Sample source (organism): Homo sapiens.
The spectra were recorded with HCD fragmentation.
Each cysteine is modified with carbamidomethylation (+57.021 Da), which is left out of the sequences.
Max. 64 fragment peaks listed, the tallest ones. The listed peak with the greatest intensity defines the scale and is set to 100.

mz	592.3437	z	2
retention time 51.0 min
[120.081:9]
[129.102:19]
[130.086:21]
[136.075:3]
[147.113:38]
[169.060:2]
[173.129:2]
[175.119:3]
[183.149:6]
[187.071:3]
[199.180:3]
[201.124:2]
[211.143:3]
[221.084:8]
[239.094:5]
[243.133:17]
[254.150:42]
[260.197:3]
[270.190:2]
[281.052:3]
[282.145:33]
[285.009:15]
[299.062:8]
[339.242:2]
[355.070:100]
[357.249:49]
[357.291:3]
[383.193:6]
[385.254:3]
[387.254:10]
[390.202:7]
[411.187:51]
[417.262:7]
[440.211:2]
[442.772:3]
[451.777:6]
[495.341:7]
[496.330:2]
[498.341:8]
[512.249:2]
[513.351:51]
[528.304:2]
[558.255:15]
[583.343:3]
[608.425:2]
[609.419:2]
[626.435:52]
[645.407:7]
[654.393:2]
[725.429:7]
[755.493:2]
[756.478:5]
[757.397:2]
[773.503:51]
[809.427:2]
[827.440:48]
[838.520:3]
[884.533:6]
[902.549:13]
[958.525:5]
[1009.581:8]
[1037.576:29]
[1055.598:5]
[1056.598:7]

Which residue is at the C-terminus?
K (lysine).

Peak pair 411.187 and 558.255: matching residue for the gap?
The difference is 147.068, which corresponds to phenylalanine (F), residue mass 147.068.

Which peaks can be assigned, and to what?
y1 at 147.113, y2 at 260.197, y3 at 357.249, y4 at 513.351, y5 at 626.435, y6 at 773.503, y6^2 at 387.254, y7 at 902.549, y7^2 at 451.777, b2 at 169.060, b3 at 282.145, b4 at 411.187, b5 at 558.255, b7 at 827.440, b9 at 1037.576, y1-H2O at 129.102, y1-NH3 at 130.086, y3-H2O at 339.242, y4-H2O at 495.341, y6-NH3 at 756.478, y7-H2O at 884.533, y7-H2O^2 at 442.772, b7-H2O at 809.427, a3 at 254.150, a4 at 383.193, a9 at 1009.581, parent-H2O^2 at 583.343, internal-PL-CO at 183.149, internal-PL at 211.143, internal-IE at 243.133, internal-LR at 270.190, internal-IEF at 390.202, internal-FLR at 417.262, immonium F at 120.081

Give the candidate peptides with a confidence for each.
1. [Gln->pyro-Glu]-QGIEFLRPLK (prob. 99%)

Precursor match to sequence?
Calculated m/z: 592.3453; error: -2.7 ppm.

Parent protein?
Histidine ammonia-lyase (HAL, P42357), residues 562 to 571.